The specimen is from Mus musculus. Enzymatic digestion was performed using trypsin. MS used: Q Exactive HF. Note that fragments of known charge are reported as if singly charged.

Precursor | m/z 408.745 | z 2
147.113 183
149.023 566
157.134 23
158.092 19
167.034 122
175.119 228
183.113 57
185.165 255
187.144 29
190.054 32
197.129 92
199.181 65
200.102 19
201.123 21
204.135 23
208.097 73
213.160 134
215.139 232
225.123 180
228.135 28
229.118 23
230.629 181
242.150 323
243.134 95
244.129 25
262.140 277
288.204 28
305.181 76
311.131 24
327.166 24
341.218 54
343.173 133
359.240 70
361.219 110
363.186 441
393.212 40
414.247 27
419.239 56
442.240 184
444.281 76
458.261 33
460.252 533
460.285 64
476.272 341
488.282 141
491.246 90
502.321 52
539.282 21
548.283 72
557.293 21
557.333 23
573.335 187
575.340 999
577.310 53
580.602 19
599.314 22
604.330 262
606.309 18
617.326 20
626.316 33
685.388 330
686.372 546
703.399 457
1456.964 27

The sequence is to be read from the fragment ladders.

The precursor at m/z 408.745, charge 2+, has a neutral mass of 815.475 Da.

y ladder (C-terminus first), start = water + proton (19.018):
y1 147.113: +128.095 = K
y2 262.140: +115.027 = D
y3 363.186: +101.046 = T
y4 476.272: +113.086 = L/I
y5 575.340: +99.068 = V
y6 703.399: +128.059 = Q
Mass difference, last y ion to MH+: 113.08 = L/I

b-ion series, N-terminus onward, starting at 1.007 (a proton):
b2 242.150: +241.143 = tentatively L/I + Q, order unknown
b3 341.218: +99.068 = V

The spectrum matches IQVLTDK, whose calculated mass is 815.475 Da. The masses do not tell L from I, so that choice is not read from the ladders.

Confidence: high
Alternative assignments: LQVLTDK (very low)
Peak labels for the leading candidate: 575.34 [y5], 686.37 [y6-NH3], 703.40 [y6], 363.19 [y3], 476.27 [y4], 685.39 [y6-H2O], 242.15 [b2], 262.14 [y2], 185.17 [VL-CO internal], 215.14 [LT internal], 147.11 [y1], 225.12 [b2-NH3], 213.16 [VL internal], 197.13 [LT-H2O internal], 341.22 [b3], 458.26 [y4-H2O], 187.14 [LT-CO internal], 228.14 [QV internal], 244.13 [y2-H2O], 557.33 [y5-H2O]